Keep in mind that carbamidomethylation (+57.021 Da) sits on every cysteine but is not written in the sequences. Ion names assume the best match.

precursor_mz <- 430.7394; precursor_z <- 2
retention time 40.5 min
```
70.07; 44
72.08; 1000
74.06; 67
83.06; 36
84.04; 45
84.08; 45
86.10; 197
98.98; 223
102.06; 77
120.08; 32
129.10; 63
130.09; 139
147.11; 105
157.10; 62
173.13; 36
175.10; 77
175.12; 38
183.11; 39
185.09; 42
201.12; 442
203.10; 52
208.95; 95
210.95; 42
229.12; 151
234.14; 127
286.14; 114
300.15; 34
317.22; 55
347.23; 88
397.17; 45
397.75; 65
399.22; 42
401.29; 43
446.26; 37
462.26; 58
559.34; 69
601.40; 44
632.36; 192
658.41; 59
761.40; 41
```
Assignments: y1+ 147.11 | y2+ 234.14 | y3+ 347.23 | y4+ 462.26 | y6+ 632.36 | y7+ 761.40 | b2+ 229.12 | b3+ 286.14 | b4+ 399.22 | y1-H2O+ 129.10 | y1-NH3+ 130.09 | a2+ 201.12 | internal EGL 300.15 | immonium V 72.08 | immonium E-H2O 84.04 | immonium K-NH3 84.08 | immonium L/I 86.10 | immonium E 102.06
Peptide call: VEGLDLSK
Confidence: 90%
Alternative assignments: none
Formula: C37H65N9O14
Error: -1.0 ppm
Further peaks fit a co-eluting peptide: TTVLEGIK (2+, m/z 430.76): b2+ 203.10 | y3+ 317.22 | y4+ 446.26 | y5+ 559.34 | y6+ 658.41

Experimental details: The sample was sourced from Drosophila melanogaster. The protein sample was treated with trypsin for digestion. Recorded with HCD fragmentation (instrument: Q Exactive HF).